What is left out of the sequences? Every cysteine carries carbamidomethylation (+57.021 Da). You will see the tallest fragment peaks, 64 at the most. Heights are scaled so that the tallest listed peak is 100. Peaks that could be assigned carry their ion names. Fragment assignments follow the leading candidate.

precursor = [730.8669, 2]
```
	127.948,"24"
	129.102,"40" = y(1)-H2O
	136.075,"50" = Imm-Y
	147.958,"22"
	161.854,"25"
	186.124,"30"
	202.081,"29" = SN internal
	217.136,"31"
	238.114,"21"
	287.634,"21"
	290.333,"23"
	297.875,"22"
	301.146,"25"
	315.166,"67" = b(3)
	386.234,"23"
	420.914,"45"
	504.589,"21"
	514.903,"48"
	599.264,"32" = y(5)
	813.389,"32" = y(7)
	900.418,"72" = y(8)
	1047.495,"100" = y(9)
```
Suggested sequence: ISNVFSTLSDSYK (90%)
Molecular formula: C65H101N15O23; Monoisotopic mass: 1459.7195 Da; Precursor error: -0.2 ppm; Bond coverage: 5 of 12; Observed mass: 1459.719 Da

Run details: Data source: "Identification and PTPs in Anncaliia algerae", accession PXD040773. Origin (species): Anncaliia algerae. The study sought new polar tube proteins of the microsporidian Anncaliia algerae. Polar tubes were purified from germinated spores, and their proteins were extracted in three ways (total extract, SDS extract, and sequential SDS then DTT extract) and identified by LC-MS/MS. Sample details: material: purified polar tubes from germinated spores; extract: sequential extract: 2.5% SDS, then 2.5% SDS with 100 mM DTT. enzyme=trypsin. Which instrument and fragmentation? Q Exactive HF and HCD.